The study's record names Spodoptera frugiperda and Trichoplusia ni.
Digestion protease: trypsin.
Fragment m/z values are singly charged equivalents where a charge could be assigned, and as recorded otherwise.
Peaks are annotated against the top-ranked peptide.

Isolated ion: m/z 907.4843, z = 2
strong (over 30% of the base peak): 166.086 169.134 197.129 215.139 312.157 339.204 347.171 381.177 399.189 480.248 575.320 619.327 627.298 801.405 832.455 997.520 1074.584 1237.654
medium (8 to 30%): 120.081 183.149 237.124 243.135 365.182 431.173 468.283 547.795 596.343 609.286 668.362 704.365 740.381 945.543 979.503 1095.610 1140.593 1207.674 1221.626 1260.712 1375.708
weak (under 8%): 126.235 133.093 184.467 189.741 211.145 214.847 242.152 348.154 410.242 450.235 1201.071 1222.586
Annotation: 166.086 -> y1; 237.124 -> y2; 365.182 -> y3; 575.320 -> y5; 704.365 -> y6; 832.455 -> y7; 945.543 -> y8; 1074.584 -> y9; 1375.708 -> y12; 243.135 -> b2; 740.381 -> b7; 347.171 -> y3-18; 348.154 -> y3-17; 1221.626 -> b11-18; 215.139 -> a2; 312.157 -> internal PVD; 339.204 -> internal PIQ; 399.189 -> internal PVDS; 410.242 -> internal PIQA; 468.283 -> internal IKEP; 627.298 -> internal PVDSVE; 120.081 -> imm(F)
Candidate peptides:
1. EIPVDSVEIKEPIQAF (prob. 0.99)
PTMs: none
Formula: C83H132N18O27
Backbone bonds with an ion: 10 of 15
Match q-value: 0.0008
Neutral mass: 1812.954 Da
Peptide ends: one end was not made by the enzyme
Residues the ladder does not order: E1-I2, P3-V4, D5-V7, P12-I13